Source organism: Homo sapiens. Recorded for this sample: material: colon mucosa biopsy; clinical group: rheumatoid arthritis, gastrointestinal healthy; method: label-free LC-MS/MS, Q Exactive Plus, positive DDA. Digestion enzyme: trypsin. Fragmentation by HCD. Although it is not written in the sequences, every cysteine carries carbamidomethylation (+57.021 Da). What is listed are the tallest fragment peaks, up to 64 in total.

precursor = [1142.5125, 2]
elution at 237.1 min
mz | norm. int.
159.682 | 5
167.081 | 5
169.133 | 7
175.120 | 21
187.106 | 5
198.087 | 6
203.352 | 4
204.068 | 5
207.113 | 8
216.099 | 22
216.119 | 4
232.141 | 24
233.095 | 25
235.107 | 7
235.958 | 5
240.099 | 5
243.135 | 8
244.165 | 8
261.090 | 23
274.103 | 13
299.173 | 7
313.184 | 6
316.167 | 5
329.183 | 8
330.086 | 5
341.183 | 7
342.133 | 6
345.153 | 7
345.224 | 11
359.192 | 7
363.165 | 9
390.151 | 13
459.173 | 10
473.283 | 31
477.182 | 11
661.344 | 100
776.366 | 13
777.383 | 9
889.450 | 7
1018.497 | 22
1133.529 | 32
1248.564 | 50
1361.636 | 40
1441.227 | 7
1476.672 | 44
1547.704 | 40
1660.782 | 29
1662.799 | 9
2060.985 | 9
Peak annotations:
175.12 y1
232.14 y2
345.22 y3
473.28 y5
661.34 y7
776.37 y8
889.45 y9
1018.50 y10
1133.53 y11
1248.56 y12
1361.64 y13
1476.67 y14
1547.70 y15
1660.78 y16
261.09 b2
390.15 b3-H2O
477.18 b4-H2O
233.10 a2
198.09 internal-SQ-H2O
207.11 internal-FS-CO
216.10 internal-SQ
235.11 internal-FS
243.14 internal-EL
299.17 internal-GAIG
329.18 internal-SQL
345.15 internal-FSQ-H2O
363.17 internal-FSQ
459.17 internal-DLDD
Candidate: EMFSQLADLDDELDGMGAIGR selected as M+1
Conf.: tentative
Alternatives: EMFSQ(+0.98)LADLDDELDGMGAIGR (tentative)
The extra dalton could be deamidation or an isotope peak.
Protein: Microtubule-actin cross-linking factor 1, isoforms 1/2/3/4/5 (MACF1, Q9UPN3)
Residues: 5135-5155
Taxon: Homo sapiens